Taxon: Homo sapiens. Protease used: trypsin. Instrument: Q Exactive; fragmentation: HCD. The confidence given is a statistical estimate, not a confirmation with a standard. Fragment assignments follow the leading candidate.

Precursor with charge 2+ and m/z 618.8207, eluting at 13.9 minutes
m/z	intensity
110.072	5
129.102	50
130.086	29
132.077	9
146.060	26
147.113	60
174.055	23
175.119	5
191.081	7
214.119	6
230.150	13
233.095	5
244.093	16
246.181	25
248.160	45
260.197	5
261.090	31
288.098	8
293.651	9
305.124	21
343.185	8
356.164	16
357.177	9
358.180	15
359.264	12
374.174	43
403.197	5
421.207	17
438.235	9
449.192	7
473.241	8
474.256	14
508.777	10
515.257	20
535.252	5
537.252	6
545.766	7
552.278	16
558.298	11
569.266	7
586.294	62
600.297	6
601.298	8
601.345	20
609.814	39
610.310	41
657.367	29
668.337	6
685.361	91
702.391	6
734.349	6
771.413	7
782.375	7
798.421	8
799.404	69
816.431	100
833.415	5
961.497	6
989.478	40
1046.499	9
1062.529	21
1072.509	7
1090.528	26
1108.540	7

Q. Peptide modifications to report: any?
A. Yes. What should be reported: oxidation to kynurenine on W8.

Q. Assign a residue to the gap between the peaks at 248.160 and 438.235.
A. Subtraction gives 190.075, which matches the residue mass of tryptophan (W) with oxidation to kynurenine (190.074).

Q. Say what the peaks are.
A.
ion	m/z
b(6)	685.361
b(7)	799.404
b(5)	586.294
y(1)	147.113
y(1)-H2O	129.102
y(2)	248.160
precursor-NH3^2	610.310
b(8)	989.478
precursor-H2O^2	609.814
y(1)-NH3	130.086
a(6)	657.367
b(9)	1090.528
y(9)-H2O	1062.529
internal-NW[Trp->Kynurenin]	305.124
b(4)	515.257
y(3)-NH3	421.207
y(4)	552.278
y(2)-H2O	230.150
a(5)	558.298
y(3)	438.235
b(5)^2	293.651
b(6)^2	343.185
b(9)^2	545.766
b(5)-NH3	569.266
a(7)	771.413
b(7)-NH3	782.375
b(9)-H2O	1072.509
b(6)-NH3	668.337
b(9)-NH3^2	537.252
internal-VN	214.119
y(7)-NH3	833.415
y(4)-NH3	535.252

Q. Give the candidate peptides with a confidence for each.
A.
  RETQAVNW[Trp->Kynurenin]TK (confidence 0.90)

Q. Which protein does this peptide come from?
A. Titin (TTN, Q8WZ42), residues 20454 to 20463.

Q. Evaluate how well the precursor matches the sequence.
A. The m/z should be 618.8202 in theory, so the error is +0.8 ppm.

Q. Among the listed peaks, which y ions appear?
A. y1, y2, y3 and y4.

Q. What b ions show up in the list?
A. b4, b5, b6, b7, b8 and b9.